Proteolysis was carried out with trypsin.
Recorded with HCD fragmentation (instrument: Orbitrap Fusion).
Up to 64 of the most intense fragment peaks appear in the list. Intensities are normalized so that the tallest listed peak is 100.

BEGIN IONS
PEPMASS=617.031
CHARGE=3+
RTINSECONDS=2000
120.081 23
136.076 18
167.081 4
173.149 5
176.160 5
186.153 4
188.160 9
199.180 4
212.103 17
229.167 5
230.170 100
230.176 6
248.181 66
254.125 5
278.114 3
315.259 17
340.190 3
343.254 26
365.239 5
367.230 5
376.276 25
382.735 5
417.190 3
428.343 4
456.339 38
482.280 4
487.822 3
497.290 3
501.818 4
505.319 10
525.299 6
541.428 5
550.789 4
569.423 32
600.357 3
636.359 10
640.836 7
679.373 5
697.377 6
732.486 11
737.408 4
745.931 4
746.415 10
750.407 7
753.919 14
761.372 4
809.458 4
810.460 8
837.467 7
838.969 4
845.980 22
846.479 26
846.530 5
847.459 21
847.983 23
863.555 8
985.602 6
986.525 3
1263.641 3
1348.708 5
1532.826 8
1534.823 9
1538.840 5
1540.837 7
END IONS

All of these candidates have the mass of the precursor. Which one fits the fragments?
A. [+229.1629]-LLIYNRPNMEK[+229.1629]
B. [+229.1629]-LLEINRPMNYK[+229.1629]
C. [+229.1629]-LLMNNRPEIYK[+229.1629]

Final answer: A, [+229.1629]-LLIYNRPNMEK[+229.1629].

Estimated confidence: near certain
What each peak is: {"376.28": "y(1)", "505.32": "y(2)", "636.36": "y(3)", "750.41": "y(4)", "847.46": "y(5)", "640.84": "y(8)^2", "697.38": "y(9)^2", "753.92": "y(10)^2", "343.25": "b(1)", "456.34": "b(2)", "569.42": "b(3)", "732.49": "b(4)", "846.53": "b(5)", "501.82": "b(6)^2", "737.41": "b(10)^2", "986.53": "y(6)-17", "550.79": "y(7)-17^2", "1263.64": "y(8)-17", "985.60": "b(6)-17", "315.26": "a(1)", "428.34": "a(2)", "541.43": "a(3)", "136.08": "Y immonium", "230.17": "tag ion"}